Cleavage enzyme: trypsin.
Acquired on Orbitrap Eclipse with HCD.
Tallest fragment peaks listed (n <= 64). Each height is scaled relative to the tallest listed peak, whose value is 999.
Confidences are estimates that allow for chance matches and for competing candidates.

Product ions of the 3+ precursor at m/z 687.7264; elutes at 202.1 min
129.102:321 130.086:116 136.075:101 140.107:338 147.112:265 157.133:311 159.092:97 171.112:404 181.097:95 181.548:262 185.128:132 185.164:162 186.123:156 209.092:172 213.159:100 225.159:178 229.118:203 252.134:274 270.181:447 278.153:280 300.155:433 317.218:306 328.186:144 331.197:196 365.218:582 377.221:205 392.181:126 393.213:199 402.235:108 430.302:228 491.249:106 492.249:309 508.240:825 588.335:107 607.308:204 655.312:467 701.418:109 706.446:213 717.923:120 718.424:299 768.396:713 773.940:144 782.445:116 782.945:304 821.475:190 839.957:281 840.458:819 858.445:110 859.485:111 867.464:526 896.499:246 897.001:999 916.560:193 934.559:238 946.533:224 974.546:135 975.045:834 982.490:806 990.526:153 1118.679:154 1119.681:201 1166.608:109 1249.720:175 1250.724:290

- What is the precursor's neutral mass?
  Taking the proton mass 1.00728 off the m/z and then multiplying by 3 gives 2060.157 Da.

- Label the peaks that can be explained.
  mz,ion
147.112,y1
317.218,y3
430.302,y4
706.446,y6
821.475,y7
934.559,y8
1118.679,y9
1249.720,y10
717.923,y12++
782.445,y13++
839.957,y14++
896.499,y15++
974.546,y17++
171.112,b2
270.181,b3
129.102,y1-H2O
130.086,y1-NH3
402.235,y7-H2O++
328.186,int. VLD
392.181,int. LDY
136.075,imm(Y)
1119.681,y9 13C

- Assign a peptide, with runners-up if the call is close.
  IGVLDEGKMK[+56.0262]LDYILGLK 0.90

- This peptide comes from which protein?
  Small ribosomal subunit protein uS4 (RPS9, P46781, Homo sapiens), residues 84 to 101.

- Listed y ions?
  y1, y3, y4, y6, y7, y8, y9, y10, y12, y13, y14, y15 and y17.

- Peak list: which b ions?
  b2 and b3.

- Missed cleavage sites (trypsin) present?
  Missed after K8; count 1.